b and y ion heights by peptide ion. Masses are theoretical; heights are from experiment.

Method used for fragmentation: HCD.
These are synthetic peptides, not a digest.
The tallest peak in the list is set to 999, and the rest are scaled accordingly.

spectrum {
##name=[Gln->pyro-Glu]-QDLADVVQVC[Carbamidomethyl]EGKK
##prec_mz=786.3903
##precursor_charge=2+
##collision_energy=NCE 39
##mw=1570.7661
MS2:
147.113/110 y1+
227.066/40 b2+
275.208/80 y2+
332.229/260 y3+
340.150/999 b3+
411.187/559 b4+
461.272/150 y4+
474.253/10 y8++
526.214/549 b5+
621.302/330 y5+
625.283/60 b6+
720.371/220 y6+
848.429/160 y7+
947.498/240 y8+
1046.566/60 y9+
1161.593/60 y10+
1232.630/20 y11+
}

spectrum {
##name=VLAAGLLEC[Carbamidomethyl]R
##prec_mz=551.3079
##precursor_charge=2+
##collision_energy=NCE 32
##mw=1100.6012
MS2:
175.119/50 y1+
213.160/779 b2+
284.197/330 b3+
335.150/190 y2+
355.234/50 b4+
409.713/20 y7++
412.255/40 b5+
464.192/160 y3+
525.340/20 b6+
577.276/300 y4+
690.360/100 y5+
747.382/519 y6+
818.419/440 y7+
889.456/999 y8+
1002.540/70 y9+
}

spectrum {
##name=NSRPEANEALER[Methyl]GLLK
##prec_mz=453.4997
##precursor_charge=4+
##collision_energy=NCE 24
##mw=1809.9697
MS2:
147.113/70 y1+
202.082/20 b2+
260.197/30 y2+
281.520/30 y7+++
292.643/10 b5++
300.713/30 y5++
328.162/30 b6++
358.183/30 b3+
365.235/210 y6++
385.183/30 b7++
386.228/90 y10+++
409.907/30 y11+++
421.777/719 y7++
449.704/30 b8++
452.921/90 y12+++
457.295/779 y8++
485.272/80 y13+++
521.816/559 y9++
537.306/280 y14+++
566.316/999 y15+++
578.838/420 y10++
584.279/80 b5+
614.356/120 y11++
655.316/90 b6+
678.878/10 y12++
727.404/60 y13++
769.359/50 b7+
776.397/40 b14++
}

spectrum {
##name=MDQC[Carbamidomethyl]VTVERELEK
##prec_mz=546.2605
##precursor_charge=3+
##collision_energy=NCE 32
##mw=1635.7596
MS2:
147.113/220 y1+
247.075/210 b2+
276.155/100 y2+
337.695/10 y5++
375.133/50 b3+
389.239/50 y3+
402.217/20 y6++
451.751/50 y7++
502.275/260 y8++
518.282/20 y4+
535.164/30 b4+
551.809/220 y9++
631.824/480 y10++
674.383/70 y5+
695.853/350 y11++
753.367/999 y12++
803.426/110 y6+
902.494/120 y7+
1003.542/330 y8+
1102.610/120 y9+
1262.641/70 y10+
}

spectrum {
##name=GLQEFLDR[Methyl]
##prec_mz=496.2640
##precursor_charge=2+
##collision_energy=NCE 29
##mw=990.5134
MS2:
171.113/333 b2+
189.135/260 y1+
282.661/135 y4++
299.171/156 b3+
304.162/323 y2+
411.211/83 y6++
417.246/427 y3+
428.214/73 b4+
564.314/770 y4+
575.282/10 b5+
693.357/999 y5+
803.393/62 b7+
821.415/604 y6+
}

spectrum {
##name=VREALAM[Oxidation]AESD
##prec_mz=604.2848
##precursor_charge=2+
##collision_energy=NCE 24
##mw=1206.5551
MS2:
134.045/120 y1+
221.077/999 y2+
256.177/40 b2+
320.692/20 b6++
350.119/100 y3+
385.219/30 b3+
394.210/340 b7++
421.157/100 y4+
429.729/300 b8++
456.257/80 b4+
494.250/340 b9++
537.766/290 b10++
568.192/70 y5+
569.341/260 b5+
639.229/70 y6+
640.378/240 b6+
752.313/10 y7+
787.413/280 b7+
858.450/200 b8+
987.493/350 b9+
}

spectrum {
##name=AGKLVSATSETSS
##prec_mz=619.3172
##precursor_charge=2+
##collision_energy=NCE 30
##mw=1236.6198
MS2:
106.050/180 y1+
193.082/999 y2+
257.161/120 b3+
294.130/150 y3+
370.245/350 b4+
469.313/709 b5+
523.280/140 b11++
556.345/140 b6+
566.796/90 b12++
627.382/190 b7+
728.430/230 b8+
769.321/80 y8+
815.462/70 b9+
944.505/260 b10+
1045.552/290 b11+
}

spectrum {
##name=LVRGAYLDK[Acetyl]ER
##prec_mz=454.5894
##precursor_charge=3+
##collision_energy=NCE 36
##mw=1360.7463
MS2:
175.119/260 y1+
213.160/10 b2+
237.637/10 y3++
249.163/30 b5++
304.162/160 y2+
369.261/70 b3+
426.282/40 b4+
474.267/519 y3+
497.319/340 b5+
575.304/30 y9++
589.294/999 y4+
624.838/70 y10++
660.383/689 b6+
702.378/230 y5+
773.467/20 b7+
865.441/10 y6+
888.494/50 b8+
}

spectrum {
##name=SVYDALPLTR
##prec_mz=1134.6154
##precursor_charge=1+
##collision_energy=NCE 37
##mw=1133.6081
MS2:
175.119/390 y1+
187.108/260 b2+
276.167/90 y2+
350.171/30 b3+
465.198/280 b4+
486.303/380 y4+
536.235/140 b5+
599.388/70 y5+
670.425/999 y6+
785.452/30 y7+
}